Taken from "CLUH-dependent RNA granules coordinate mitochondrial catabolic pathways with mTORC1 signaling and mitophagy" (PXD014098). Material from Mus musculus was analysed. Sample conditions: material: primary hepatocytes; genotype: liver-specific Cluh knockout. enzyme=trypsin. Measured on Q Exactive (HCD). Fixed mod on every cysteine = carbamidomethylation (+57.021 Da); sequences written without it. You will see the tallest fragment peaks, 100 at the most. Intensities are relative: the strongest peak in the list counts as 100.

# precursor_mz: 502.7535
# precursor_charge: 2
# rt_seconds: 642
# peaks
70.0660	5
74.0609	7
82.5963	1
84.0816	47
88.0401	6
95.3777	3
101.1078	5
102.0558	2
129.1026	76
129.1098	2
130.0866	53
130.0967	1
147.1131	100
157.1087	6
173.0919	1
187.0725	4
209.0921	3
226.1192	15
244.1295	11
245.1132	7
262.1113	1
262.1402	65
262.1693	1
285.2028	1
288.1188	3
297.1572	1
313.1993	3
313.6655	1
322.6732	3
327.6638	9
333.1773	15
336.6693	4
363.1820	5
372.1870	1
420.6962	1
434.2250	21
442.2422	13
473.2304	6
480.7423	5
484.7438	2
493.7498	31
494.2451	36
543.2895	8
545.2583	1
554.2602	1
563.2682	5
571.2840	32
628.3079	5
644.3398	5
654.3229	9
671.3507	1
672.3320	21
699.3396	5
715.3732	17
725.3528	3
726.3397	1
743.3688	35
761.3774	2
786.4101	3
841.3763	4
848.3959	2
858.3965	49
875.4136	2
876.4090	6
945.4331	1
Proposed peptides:
1) RGVEETADK [very high, 99%]
Modifications: none | Calculated mass: 1003.4934 Da | Mass error: -1.0 ppm | Intensity explained: 90% | Cleavages seen: 7 of 8 | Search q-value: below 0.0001 | Protein match: 17-beta-hydroxysteroid dehydrogenase 13 (Hsd17b13, Q8VCR2) | Protein positions: 71-79 | Organism: Mus musculus | Observed mass: 1003.492 Da | Residues the ladder does not order: G2-V3
Assigned peaks:
  147.1131 y1
  262.1402 y2
  333.1773 y3
  434.2250 y4
  563.2682 y5
  848.3959 y8
  313.1993 b3
  442.2422 b4
  571.2840 b5
  672.3320 b6
  336.6693 b6^2
  743.3688 b7
  372.1870 b7^2
  858.3965 b8
  129.1026 y1-H2O
  130.0866 y1-NH3
  244.1295 y2-H2O
  245.1132 y2-NH3
  545.2583 y5-H2O
  554.2602 b5-NH3
  654.3229 b6-H2O
  327.6638 b6-H2O^2
  725.3528 b7-H2O
  726.3397 b7-NH3
  363.1820 b7-H2O^2
  841.3763 b8-NH3
  420.6962 b8-H2O^2
  285.2028 a3
  543.2895 a5
  644.3398 a6
  715.3732 a7
  493.7498 p-H2O^2
  494.2451 p-NH3^2
  173.0919 int. TA
  187.0725 int. AD
  288.1188 int. TAD
  74.0609 immonium T
  84.0816 immonium K-NH3
  88.0401 immonium D
  101.1078 immonium K
  102.0558 immonium E